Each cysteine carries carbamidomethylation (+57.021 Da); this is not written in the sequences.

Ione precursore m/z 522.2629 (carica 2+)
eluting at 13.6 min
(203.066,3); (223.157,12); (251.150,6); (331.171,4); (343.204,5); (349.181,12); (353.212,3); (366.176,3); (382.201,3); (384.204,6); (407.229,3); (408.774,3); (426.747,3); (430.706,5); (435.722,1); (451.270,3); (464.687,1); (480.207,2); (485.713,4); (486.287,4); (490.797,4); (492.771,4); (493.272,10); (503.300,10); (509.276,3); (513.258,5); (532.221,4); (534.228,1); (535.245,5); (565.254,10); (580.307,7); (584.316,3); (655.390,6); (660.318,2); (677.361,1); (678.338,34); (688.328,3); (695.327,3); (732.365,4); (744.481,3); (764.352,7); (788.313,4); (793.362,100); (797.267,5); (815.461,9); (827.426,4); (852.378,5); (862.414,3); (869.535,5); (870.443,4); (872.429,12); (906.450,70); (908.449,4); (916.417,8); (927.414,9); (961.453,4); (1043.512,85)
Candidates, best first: {"HLDCNRTK": "75%", "something else": "25%"}
Observed mass: 1042.511 Da
Annotation: 678.338 is y5, 793.362 is y6, 906.450 is y7, 251.150 is b2, 366.176 is b3, 660.318 is y5-H2O, 223.157 is a2, 513.258 is precursor-H2O++, 1043.512 is precursor

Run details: Proteins were subjected to digestion with trypsin. Which instrument? timsTOF Pro.